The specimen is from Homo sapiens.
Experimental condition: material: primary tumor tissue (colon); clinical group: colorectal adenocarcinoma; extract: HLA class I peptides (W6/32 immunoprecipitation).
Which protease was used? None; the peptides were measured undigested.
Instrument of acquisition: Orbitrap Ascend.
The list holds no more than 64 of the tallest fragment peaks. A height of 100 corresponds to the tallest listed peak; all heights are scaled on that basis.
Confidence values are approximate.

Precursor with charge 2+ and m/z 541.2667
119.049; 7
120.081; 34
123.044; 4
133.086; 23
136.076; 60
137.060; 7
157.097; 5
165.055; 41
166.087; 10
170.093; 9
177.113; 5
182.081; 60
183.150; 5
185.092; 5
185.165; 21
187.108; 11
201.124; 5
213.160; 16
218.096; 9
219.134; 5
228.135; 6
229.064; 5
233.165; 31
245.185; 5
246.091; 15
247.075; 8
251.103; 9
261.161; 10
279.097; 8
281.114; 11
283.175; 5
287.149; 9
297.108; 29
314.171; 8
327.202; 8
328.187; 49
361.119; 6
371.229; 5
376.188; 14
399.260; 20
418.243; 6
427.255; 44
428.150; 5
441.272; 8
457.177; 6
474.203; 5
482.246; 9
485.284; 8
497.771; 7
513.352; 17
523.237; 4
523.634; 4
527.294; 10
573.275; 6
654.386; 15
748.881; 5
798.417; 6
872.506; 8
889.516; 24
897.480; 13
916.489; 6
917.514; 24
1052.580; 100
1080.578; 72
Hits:
  IVDVINMDY, near certain, 99%
Modifications: none | Share of listed intensity explained: 35% | Source protein: Deoxynucleoside triphosphate triphosphohydrolase SAMHD1 (SAMHD1, Q9Y3Z3) | Position in protein: 499-507 | Neutral mass: 1080.519 Da
Fragment assignments:
119.049; 7 [?]
120.081; 34 [?]
123.044; 4 [?]
133.086; 23 [?]
136.076; 60 [Imm-Y]
137.060; 7 [?]
157.097; 5 [?]
165.055; 41 [?]
166.087; 10 [?]
170.093; 9 [?]
177.113; 5 [?]
182.081; 60 [y1]
183.150; 5 [?]
185.092; 5 [?]
185.165; 21 [a2]
187.108; 11 [?]
201.124; 5 [?]
213.160; 16 [b2]
218.096; 9 [?]
219.134; 5 [?]
228.135; 6 [?]
229.064; 5 [?]
233.165; 31 [?]
245.185; 5 [?]
246.091; 15 [?]
247.075; 8 [?]
251.103; 9 [?]
261.161; 10 [?]
279.097; 8 [y2-H2O]
281.114; 11 [?]
283.175; 5 [?]
287.149; 9 [?]
297.108; 29 [y2]
314.171; 8 [internal-VDV]
327.202; 8 [internal-VIN]
328.187; 49 [b3]
361.119; 6 [internal-NMD]
371.229; 5 [?]
376.188; 14 [?]
399.260; 20 [a4]
418.243; 6 [?]
427.255; 44 [b4]
428.150; 5 [y3]
441.272; 8 [?]
457.177; 6 [?]
474.203; 5 [internal-INMD]
482.246; 9 [?]
485.284; 8 [?]
497.771; 7 [?]
513.352; 17 [?]
523.237; 4 [?]
523.634; 4 [?]
527.294; 10 [?]
573.275; 6 [?]
654.386; 15 [b6]
748.881; 5 [?]
798.417; 6 [?]
872.506; 8 [?]
889.516; 24 [?]
897.480; 13 [?]
916.489; 6 [?]
917.514; 24 [?]
1052.580; 100 [?]
1080.578; 72 [?]